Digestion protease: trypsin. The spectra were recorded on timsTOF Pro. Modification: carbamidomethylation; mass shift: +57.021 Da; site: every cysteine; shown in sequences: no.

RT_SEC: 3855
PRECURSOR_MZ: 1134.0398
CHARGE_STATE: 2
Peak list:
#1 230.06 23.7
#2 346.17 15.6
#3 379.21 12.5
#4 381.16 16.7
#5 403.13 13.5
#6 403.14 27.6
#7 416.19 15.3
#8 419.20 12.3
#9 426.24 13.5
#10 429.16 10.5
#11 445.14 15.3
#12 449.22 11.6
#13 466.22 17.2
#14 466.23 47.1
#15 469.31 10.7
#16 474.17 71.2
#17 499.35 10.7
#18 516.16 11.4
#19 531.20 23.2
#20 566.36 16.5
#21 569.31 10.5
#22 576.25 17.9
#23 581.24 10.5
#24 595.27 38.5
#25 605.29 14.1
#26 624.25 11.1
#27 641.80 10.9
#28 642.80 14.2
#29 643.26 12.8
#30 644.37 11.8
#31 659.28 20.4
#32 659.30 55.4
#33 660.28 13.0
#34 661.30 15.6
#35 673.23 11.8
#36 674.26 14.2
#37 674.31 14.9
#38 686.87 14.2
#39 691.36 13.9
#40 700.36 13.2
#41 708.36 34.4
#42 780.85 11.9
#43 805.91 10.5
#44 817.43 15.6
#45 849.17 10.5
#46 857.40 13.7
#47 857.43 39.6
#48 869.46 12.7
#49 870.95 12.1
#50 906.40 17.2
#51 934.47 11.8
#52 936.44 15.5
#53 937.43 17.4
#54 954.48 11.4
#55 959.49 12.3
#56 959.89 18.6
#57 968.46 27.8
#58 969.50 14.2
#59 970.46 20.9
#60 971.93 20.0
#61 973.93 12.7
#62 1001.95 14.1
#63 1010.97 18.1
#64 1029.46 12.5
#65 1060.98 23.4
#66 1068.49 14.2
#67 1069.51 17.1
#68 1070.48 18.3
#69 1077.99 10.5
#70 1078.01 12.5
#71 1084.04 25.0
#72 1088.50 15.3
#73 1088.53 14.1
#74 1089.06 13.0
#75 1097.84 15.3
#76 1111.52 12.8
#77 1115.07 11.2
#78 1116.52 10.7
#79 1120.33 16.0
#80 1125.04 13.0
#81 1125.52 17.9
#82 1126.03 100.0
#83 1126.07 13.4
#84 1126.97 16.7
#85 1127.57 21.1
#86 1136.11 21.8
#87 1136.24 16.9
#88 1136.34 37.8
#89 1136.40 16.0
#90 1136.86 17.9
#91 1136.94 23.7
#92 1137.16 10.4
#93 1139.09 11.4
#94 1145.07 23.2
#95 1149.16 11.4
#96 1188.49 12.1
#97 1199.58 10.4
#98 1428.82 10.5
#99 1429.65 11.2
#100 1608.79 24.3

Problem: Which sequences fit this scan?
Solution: {"CNQAGKPVICATQMLESMTK": 0.99}

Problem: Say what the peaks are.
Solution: {"474.17": "b4", "659.30": "b6", "466.23": "y4", "595.27": "y5", "708.36": "y6", "403.14": "b3", "1608.79": "y14", "1060.98": "b19^2", "531.20": "b5", "1125.52": "parent-NH3^2", "1069.51": "y9+i", "936.44": "b17-NH3^2", "1068.49": "y9", "1001.95": "b18-NH3^2", "1125.04": "parent-H2O^2", "1111.52": "b10-NH3", "379.21": "y3", "641.80": "b12-H2O^2", "1199.58": "b11"}

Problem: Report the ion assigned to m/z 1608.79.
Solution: The signal at m/z 1608.79 is annotated y14: the last 14 residues (PVICATQMLESMTK), charge 1+.